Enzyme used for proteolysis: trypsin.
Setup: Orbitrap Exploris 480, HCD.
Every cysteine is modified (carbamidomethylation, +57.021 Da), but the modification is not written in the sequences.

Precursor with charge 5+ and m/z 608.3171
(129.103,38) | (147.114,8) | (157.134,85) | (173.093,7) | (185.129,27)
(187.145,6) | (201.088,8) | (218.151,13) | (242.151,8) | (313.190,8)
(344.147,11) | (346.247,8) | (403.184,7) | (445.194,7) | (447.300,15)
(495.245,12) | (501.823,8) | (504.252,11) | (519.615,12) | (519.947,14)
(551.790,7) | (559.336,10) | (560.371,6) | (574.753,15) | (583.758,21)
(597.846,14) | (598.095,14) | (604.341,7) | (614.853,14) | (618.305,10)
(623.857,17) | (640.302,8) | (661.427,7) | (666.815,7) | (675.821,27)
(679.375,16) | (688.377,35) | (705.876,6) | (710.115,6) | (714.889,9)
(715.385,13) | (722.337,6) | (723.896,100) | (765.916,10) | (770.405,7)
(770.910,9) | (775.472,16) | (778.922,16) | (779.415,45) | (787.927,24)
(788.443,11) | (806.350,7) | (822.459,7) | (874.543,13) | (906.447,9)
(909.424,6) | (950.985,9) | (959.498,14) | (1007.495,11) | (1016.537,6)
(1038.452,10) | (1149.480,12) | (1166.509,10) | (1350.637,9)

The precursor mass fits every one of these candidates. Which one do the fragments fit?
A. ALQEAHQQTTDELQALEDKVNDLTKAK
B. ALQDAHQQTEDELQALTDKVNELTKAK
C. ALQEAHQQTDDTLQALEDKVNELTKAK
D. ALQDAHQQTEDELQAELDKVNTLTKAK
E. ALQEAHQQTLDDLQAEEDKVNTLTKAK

Answer: E

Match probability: 99%
Fragment ions: 129.103 [y1-H2O]; 147.114 [y1]; 157.134 [a2]; 173.093 [int EA-CO]; 185.129 [b2]; 201.088 [int EA]; 218.151 [y2]; 242.151 [int LQ]; 313.190 [b3]; 344.147 [int LDD]; 346.247 [y3]; 445.194 [int TLDD]; 447.300 [y4]; 495.245 [b9-H2O++]; 501.823 [y9++]; 504.252 [b9++]; 551.790 [b10-H2O++]; 559.336 [y10++]; 614.853 [y11-H2O++]; 618.305 [b11++]; 623.857 [y11++]; 661.427 [y6]; 666.815 [b12-H2O++]; 675.821 [b12++]; 679.375 [y12-H2O++]; 688.377 [y12++]; 714.889 [y13-H2O++]; 715.385 [y13-NH3++]; 723.896 [y13++]; 775.472 [y7]; 778.922 [y14-H2O++]; 779.415 [y14-NH3++]; 787.927 [y14++]; 874.543 [y8]; 906.447 [b8]; 950.985 [y17-NH3++]; 959.498 [y17++]; 1007.495 [b9]; 1350.637 [b12]